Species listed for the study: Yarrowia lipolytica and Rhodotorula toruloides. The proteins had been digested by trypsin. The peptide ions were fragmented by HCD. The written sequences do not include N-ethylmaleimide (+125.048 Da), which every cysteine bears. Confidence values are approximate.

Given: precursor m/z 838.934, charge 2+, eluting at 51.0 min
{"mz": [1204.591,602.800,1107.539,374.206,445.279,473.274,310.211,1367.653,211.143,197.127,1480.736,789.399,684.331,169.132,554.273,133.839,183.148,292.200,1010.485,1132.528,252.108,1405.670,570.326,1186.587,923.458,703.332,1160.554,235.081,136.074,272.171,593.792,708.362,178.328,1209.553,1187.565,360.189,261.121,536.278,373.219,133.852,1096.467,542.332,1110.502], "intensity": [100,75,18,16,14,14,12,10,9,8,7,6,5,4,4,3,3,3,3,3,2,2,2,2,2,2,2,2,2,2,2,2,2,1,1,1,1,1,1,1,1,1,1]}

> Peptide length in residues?
A total of 15 residues.

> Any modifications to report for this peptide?
Modifications to report: none.

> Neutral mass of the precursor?
Taking the proton mass 1.00728 off the m/z and then multiplying by 2 gives 1675.853 Da.

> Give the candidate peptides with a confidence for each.
1) VPLYPPSSQTAYTPR, probability 0.99

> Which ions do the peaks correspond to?
mz,ion
136.07,imm(Y)
169.13,a2
183.15,int PL-CO
197.13,b2
211.14,int PL
261.12,int YP
272.17,y2
292.20,b3-H2O
310.21,b3
373.22,y3
374.21,int PLY
445.28,a4
473.27,b4
536.28,y4
542.33,a5
554.27,y10++
570.33,b5
593.79,y11-H2O++
602.80,y11++
684.33,y12++
708.36,y6
789.40,y14++
923.46,y8
1010.49,y9
1107.54,y10
1186.59,y11-H2O
1187.57,y11-NH3
1204.59,y11
1367.65,y12
1480.74,y13

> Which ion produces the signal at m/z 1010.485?
Peak at m/z 1010.485, assigned y9: the last 9 residues (SSQTAYTPR), charge 1+.

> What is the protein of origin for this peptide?
E2 ubiquitin-conjugating enzyme (Rt10032_c03g1517, A0A511KAW0, Rhodotorula toruloides), residues 1629 to 1643; the same sequence is also encoded elsewhere (other genes: 1).

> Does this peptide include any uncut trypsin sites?
The peptide contains none.

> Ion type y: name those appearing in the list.
y2, y3, y4, y6, y8, y9, y10, y11, y12, y13 and y14.